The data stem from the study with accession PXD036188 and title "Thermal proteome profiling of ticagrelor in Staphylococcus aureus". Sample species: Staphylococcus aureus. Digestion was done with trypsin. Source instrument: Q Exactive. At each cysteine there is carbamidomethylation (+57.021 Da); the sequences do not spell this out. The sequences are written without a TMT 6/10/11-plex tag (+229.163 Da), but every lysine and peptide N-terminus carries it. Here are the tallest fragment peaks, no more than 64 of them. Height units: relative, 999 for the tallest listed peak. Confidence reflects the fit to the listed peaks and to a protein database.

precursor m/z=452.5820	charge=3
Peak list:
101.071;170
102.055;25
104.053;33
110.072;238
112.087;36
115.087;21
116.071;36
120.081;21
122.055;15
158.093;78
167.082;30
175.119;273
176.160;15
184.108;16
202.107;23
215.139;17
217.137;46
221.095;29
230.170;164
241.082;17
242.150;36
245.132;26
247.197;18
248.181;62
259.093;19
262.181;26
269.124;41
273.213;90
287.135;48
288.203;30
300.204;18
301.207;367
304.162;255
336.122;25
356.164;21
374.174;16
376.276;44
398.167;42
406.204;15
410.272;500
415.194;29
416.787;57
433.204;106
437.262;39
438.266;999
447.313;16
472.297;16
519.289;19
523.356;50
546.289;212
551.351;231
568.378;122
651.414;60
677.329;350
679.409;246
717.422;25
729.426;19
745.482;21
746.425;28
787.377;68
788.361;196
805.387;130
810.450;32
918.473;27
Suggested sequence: AHLQMLEER (confidence 99%)
Elemental formula: C55[13C]4H99N16[15N]O17S | Calculated mass: 1354.7230 Da | Backbone bonds with an ion: 8 of 8 | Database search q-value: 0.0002 | Observed mass: 1354.724 Da | Stretches of unproven order: none
Fragment assignments:
mz,ion
438.266,b2
410.272,a2
301.207,b1
677.329,y5
175.119,y1
304.162,y2
679.409,b4
110.072,immonium H
551.351,b3
546.289,y4
788.361,y6-NH3
101.071,immonium Q
230.170,tag ion
805.387,y6
433.204,y3
273.213,a1
158.093,y1-NH3
787.377,y6-H2O
651.414,a4
523.356,a3
287.135,y2-NH3
217.137,int ML-CO
242.150,int LQ
112.087,immonium R-NH3
104.053,immonium M
810.450,b5
415.194,y3-H2O
918.473,y7
245.132,int ML
102.055,immonium E
356.164,int MLE-H2O
259.093,int EE
241.082,int EE-H2O
374.174,int MLE